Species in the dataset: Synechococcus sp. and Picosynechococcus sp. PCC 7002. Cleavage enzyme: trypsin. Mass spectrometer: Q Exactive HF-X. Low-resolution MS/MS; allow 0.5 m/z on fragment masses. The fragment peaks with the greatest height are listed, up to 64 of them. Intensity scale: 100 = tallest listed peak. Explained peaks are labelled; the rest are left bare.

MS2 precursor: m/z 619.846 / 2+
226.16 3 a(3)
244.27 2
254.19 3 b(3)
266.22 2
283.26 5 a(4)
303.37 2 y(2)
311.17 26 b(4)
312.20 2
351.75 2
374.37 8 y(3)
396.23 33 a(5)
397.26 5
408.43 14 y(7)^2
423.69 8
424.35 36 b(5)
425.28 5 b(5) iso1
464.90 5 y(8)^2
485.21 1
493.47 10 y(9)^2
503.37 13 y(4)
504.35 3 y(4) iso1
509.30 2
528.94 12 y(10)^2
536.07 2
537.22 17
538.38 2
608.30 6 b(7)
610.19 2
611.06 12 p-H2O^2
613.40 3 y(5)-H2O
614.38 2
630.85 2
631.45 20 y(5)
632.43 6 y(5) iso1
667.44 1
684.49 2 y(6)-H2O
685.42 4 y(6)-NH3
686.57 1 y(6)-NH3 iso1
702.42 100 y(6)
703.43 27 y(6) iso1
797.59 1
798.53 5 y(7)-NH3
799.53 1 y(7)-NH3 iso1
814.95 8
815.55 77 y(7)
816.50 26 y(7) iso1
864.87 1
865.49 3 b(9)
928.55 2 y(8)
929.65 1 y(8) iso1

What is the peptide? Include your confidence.
[-17.0265]-QAAGIIAQEAKR (confident)

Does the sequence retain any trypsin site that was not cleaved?
After K11; 1 in total.

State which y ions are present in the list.
y2, y3, y4, y5, y6, y7, y8, y9 and y10.